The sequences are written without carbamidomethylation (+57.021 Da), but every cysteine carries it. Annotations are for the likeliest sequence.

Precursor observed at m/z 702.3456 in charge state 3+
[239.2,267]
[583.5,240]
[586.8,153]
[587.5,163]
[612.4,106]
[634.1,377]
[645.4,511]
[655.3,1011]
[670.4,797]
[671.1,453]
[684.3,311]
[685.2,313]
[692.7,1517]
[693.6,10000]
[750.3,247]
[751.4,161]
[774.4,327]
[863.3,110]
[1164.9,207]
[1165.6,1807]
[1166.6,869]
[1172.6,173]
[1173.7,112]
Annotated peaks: 693.6 (y13 2+ or b12 2+)
Sequence: DQFTRAPLDNDIGVSEATR 60%
Observed mass: 2104.015 Da

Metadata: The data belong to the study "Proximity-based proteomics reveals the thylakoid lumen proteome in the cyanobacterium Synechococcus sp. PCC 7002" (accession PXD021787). Species listed for the study: Synechococcus sp. and Picosynechococcus sp. PCC 7002. Cleaved with trypsin. Instrument of acquisition: Q Exactive HF-X. Fragment tolerance: 0.5 m/z.